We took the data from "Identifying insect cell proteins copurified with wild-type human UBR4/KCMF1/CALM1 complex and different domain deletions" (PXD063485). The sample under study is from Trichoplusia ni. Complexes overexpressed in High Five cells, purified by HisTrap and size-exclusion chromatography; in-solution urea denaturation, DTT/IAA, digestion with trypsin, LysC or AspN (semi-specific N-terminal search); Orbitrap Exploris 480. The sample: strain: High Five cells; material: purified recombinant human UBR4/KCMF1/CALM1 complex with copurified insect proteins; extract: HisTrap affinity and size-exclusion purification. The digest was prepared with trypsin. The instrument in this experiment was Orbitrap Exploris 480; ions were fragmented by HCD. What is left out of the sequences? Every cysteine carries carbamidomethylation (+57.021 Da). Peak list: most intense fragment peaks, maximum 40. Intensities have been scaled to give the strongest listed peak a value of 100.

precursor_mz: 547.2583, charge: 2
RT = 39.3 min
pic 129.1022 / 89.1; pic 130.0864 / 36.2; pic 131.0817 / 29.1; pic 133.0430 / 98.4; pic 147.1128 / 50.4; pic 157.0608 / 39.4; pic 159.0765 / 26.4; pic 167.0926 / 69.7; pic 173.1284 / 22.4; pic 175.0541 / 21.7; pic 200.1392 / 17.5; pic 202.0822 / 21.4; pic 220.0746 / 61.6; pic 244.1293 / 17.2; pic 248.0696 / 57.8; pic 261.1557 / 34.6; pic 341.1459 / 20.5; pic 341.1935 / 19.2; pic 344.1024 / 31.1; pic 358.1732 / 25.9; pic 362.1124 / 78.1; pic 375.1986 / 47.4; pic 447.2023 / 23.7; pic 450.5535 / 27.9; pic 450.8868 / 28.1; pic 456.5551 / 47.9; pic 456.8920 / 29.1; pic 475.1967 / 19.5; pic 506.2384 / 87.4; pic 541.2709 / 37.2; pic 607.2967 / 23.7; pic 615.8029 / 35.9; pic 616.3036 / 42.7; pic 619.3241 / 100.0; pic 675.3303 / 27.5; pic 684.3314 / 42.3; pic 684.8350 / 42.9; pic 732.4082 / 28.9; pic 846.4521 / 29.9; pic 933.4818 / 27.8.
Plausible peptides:
* CSNILMNNK | confident, 99%
Elemental formula: C43H76N14O15S2
Monoisotopic mass: 1092.5056 Da
Error: -3.2 ppm
Share of listed intensity explained: 60%
Measured neutral mass: 1092.502 Da
Residues the ladder does not order: none
Fragment annotation: 619.3241: y5; 133.0430: a1; 129.1022: y1-18; 506.2384: y4; 362.1124: b3; 220.0746: a2; 248.0696: b2; 147.1128: y1; 375.1986: y3; 130.0864: y1-17; 261.1557: y2; 344.1024: b3-18; 846.4521: y7; 732.4082: y6; 933.4818: y8; 358.1732: y3-17; 447.2023: a4; 202.0822: int(SN); 475.1967: b4; 244.1293: y2-17